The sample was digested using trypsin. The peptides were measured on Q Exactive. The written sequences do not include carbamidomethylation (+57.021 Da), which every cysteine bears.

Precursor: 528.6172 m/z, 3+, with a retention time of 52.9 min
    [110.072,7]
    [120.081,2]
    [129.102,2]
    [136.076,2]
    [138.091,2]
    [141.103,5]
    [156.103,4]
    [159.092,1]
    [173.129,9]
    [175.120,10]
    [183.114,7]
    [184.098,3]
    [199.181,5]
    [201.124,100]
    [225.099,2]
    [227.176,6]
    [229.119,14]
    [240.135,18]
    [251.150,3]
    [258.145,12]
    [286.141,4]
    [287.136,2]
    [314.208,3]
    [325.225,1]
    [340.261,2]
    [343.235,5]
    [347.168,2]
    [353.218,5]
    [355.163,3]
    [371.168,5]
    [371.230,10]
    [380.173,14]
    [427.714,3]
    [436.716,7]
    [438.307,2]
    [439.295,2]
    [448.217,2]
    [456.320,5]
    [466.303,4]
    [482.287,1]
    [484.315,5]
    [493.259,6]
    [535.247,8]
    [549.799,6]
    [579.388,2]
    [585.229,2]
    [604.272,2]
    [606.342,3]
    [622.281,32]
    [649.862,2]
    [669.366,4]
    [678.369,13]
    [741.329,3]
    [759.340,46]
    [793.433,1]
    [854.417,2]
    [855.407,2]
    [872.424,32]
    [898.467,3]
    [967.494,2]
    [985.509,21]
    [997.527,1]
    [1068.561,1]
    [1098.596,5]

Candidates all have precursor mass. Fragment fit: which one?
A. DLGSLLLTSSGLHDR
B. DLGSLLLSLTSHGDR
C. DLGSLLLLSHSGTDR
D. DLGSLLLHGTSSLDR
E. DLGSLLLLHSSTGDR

Option E: DLGSLLLLHSSTGDR. Matching b and y ions: 12 for A, 13 for B, 16 for C, 12 for D and 18 for E.

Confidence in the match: firm
Ions assigned: 110.072: imm. H | 175.120: y1 | 199.181: internal LL-CO | 201.124: a2 | 225.099: internal HS | 227.176: internal LL | 229.119: b2 | 251.150: internal LH | 258.145: a3 | 286.141: b3 | 314.208: internal SLL | 340.261: internal LLL | 347.168: y3 | 355.163: b4-H2O | 371.168: y7-H2O²⁺ | 371.230: internal LGSL | 380.173: y7²⁺ | 427.714: y8-H2O²⁺ | 436.716: y8²⁺ | 448.217: y4 | 493.259: y9²⁺ | 535.247: y5 | 549.799: y10²⁺ | 604.272: y6-H2O | 606.342: y11²⁺ | 622.281: y6 | 649.862: y12²⁺ | 669.366: y13-H2O²⁺ | 678.369: y13²⁺ | 741.329: y7-H2O | 759.340: y7 | 854.417: y8-H2O | 872.424: y8 | 967.494: y9-H2O | 985.509: y9 | 1098.596: y10